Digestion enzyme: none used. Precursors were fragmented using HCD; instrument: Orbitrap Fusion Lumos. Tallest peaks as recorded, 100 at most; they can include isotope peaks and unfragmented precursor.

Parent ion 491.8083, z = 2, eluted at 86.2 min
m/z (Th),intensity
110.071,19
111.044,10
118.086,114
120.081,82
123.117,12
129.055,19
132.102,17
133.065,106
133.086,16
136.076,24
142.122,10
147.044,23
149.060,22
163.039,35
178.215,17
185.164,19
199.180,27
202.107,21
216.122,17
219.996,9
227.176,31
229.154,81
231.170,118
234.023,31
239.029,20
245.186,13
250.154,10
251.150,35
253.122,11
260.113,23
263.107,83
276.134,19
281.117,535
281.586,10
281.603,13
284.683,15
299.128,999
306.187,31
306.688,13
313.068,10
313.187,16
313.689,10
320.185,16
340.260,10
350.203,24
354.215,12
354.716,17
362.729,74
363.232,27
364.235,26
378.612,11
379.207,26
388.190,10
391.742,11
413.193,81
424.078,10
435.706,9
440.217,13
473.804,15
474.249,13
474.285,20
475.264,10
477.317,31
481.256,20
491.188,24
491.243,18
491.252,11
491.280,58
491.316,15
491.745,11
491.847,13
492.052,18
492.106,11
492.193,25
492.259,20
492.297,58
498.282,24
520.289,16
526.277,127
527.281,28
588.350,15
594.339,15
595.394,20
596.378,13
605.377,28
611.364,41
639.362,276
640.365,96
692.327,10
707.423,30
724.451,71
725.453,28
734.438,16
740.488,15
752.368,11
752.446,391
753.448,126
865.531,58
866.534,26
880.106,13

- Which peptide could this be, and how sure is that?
  FQHLLLLV
How sure: confident, 99%
Runners-up: none close

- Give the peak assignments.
  H immonium = 110.071, y1 = 118.086, F immonium = 120.081, y2 = 231.170, b2 = 276.134, b5 2+ = 320.185, internal LLL = 340.260, internal HLL = 364.235, internal QHL = 379.207, b3 = 413.193, internal HLLL = 477.317, internal QHLL = 492.297, a4 = 498.282, b4 = 526.277, b4 isotope = 527.281, a5 = 611.364, b5 = 639.362, b5 isotope = 640.365, a6 = 724.451, a6 isotope = 725.453, b6-H2O = 734.438, b6 = 752.446, b6 isotope = 753.448, b7 = 865.531, b7 isotope = 866.534